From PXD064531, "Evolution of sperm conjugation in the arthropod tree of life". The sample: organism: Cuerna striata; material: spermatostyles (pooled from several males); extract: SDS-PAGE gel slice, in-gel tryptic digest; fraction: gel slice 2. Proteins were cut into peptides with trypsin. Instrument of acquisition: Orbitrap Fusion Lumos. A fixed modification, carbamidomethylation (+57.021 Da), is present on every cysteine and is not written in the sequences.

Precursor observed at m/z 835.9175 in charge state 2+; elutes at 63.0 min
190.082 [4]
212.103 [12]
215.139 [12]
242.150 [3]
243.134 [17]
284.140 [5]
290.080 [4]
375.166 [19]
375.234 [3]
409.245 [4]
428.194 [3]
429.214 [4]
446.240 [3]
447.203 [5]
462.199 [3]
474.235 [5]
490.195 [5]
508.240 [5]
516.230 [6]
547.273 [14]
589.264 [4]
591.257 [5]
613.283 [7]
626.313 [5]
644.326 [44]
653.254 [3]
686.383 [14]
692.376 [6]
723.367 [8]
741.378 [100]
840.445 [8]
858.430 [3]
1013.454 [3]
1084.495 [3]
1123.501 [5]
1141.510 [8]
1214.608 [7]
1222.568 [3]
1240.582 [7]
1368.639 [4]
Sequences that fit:
- IEVDPNYVPPPSESK, probability 0.90
Modified residues: none; Formula: C75H115N17O26; Mass error: +0.3 ppm; Share of listed intensity explained: 68%; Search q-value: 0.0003; Observed mass: 1669.820 Da; Order not shown by the fragments: I1-E2, V3-D4, P5-Y7, P11-K15
Assignments: y7 = 741.378 | y6 = 644.326 | int. PNY = 375.166 | b2 = 243.134 | y5 = 547.273 | int. PN = 212.103 | a2 = 215.139 | y7-H2O = 723.367 | y8 = 840.445 | y11 = 1214.608 | int. PNYV = 474.235 | int. DPNY = 490.195 | int. PPPSE = 508.240 | y6-H2O = 626.313